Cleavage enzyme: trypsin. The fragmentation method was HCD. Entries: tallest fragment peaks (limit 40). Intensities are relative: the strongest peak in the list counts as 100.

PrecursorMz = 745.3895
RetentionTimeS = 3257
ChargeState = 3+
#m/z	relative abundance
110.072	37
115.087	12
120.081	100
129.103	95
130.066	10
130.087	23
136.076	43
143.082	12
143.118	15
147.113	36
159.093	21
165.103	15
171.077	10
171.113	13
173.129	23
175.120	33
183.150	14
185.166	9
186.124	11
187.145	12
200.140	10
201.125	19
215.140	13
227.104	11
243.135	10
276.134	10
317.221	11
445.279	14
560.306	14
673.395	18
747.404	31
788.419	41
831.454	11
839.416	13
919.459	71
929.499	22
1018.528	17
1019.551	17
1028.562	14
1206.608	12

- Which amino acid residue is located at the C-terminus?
  Lysine (K).

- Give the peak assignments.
  y(1) 147.113; y(3) 317.221; y(4) 445.279; y(5) 560.306; y(6) 673.395; y(7) 788.419; y(8) 919.459; y(9) 1018.528; y(11) 1206.608; b(9) 929.499; b(10) 1028.562; y(1)-H2O 129.103; y(1)-NH3 130.087

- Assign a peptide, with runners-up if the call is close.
  LKAEIESTGVSTVMDLDQGLK (99%)

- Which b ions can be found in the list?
  b9 and b10.

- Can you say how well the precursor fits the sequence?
  Computed m/z 745.3910, giving -2.0 ppm error.